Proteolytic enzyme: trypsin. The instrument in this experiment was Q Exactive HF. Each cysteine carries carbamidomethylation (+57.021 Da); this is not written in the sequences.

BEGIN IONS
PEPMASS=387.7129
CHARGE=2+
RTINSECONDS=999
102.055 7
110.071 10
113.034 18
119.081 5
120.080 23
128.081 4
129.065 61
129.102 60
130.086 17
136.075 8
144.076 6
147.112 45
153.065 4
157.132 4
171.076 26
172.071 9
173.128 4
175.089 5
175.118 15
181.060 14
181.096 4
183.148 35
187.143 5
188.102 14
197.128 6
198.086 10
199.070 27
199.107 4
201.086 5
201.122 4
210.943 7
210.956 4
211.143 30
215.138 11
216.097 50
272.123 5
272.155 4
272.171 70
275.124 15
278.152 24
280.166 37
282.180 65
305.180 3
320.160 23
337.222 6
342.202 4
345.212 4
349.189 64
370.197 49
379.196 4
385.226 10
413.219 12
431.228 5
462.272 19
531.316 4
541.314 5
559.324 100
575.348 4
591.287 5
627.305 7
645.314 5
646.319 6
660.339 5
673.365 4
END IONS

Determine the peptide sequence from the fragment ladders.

The 2+ precursor ion, m/z 387.7129, has neutral mass 773.411 Da.

y series read C-terminus first; origin at water plus a proton (19.018):
y1 147.112: +128.094 = K
y2 278.152: +131.040 = M
y3 349.189: +71.037 = A
y4 462.272: +113.083 = L/I
y5 559.324: +97.052 = P
y6 673.365: +114.041 = N
Last y ion to whole peptide (MH+): 101.05 = T

The match is TNPIAMK (calculated mass 773.411 Da). Caveat: nothing in these steps tells L from I.

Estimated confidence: very high
Peak labels: {"559.32": "y5+", "282.18": "internal PIA", "349.19": "y3+", "129.10": "y1-H2O+", "216.10": "b2+", "147.11": "y1+", "280.17": "y5++", "199.07": "b2-NH3+", "278.15": "y2+", "462.27": "y4+", "130.09": "y1-NH3+", "188.10": "a2+", "413.22": "internal PIAM", "198.09": "b2-H2O+", "673.37": "y6+", "379.20": "p-NH3++"}